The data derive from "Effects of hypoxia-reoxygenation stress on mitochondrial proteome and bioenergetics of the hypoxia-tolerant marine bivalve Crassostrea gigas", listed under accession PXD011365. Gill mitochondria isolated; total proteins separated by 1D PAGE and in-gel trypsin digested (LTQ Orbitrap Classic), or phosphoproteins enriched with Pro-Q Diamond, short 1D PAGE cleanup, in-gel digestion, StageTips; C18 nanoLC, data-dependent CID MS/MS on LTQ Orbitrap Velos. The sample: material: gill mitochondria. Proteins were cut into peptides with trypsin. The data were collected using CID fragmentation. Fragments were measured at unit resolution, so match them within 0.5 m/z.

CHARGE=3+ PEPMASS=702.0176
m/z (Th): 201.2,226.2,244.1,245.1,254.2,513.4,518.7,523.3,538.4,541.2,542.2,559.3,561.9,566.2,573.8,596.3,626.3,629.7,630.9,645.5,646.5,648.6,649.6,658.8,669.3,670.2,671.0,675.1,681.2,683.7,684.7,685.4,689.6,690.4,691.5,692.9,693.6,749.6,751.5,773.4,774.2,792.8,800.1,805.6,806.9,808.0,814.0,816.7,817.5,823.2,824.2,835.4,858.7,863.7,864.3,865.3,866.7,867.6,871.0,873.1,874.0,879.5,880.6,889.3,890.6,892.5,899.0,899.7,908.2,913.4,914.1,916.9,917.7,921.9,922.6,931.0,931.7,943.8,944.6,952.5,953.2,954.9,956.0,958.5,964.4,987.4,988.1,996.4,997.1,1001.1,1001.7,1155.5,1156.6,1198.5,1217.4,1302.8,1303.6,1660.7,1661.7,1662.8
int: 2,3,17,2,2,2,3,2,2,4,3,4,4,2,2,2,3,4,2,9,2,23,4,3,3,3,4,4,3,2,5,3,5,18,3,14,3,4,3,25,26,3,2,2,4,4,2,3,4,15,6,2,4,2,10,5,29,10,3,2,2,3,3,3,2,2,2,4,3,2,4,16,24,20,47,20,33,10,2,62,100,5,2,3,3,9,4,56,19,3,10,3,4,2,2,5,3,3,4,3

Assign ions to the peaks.
y(16)++ 952.5 | y(17)++ 996.4 | y(14)++ 866.7 | y(12)++ or y(6)-H2O+ 773.4 | b(12)-H2O++ 648.6 | b(16)++ 931.0 | b(16)-H2O++ 921.9 | y(2)+ 244.1 | y(15)++ 916.9 | y(13)++ 823.2 | y(16)-H2O++ or y(16)-NH3++ 943.8 | b(15)-H2O++ 864.3 | y(17)-H2O++ or y(17)-NH3++ 987.4 | y(9)++ 561.9 | b(6)-H2O+ 541.2 | b(6)+ 559.3 | y(10)++ 626.3 | y(2)-H2O+ 226.2 | b(8)-H2O+ 835.4 | b(2)+ 201.2 | b(3)-H2O+ 254.2

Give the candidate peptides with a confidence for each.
{"ISATSVFFESM(ox)PYRIDPK": "very strong, 99%"}

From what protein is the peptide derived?
Serine hydroxymethyltransferase (CGI_10008707, K1QCY0), residues 169 to 186; the same sequence is also encoded elsewhere (other genes: 1).

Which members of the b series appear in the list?
b2, b6 and b16.